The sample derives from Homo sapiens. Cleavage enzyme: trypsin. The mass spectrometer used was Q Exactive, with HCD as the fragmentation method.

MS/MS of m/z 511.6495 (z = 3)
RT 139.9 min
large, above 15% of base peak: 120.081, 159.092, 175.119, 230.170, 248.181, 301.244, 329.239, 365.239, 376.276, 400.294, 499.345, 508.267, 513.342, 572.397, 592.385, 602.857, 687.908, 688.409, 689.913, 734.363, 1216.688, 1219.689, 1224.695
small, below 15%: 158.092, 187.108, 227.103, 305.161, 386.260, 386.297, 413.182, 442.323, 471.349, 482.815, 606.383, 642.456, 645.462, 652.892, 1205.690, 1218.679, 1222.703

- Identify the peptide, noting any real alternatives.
  [TMT6plex]-VLK[TMT6plex]PEWFR (0.99)

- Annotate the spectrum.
  120.081: immonium F
158.092: y1-NH3
159.092: immonium W
175.119: y1
227.103: PE internal
230.170: cleaved tag
301.244: a1
305.161: y2-NH3
329.239: b1
400.294: b3(2+)
413.182: PEW internal
442.323: b2
471.349: LK[TMT6plex] internal
508.267: y3
513.342: b5(2+)
602.857: y7(2+)
606.383: b6(2+)
734.363: y5

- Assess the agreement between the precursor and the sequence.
  Theoretical m/z 511.6500; mass error -0.9 ppm.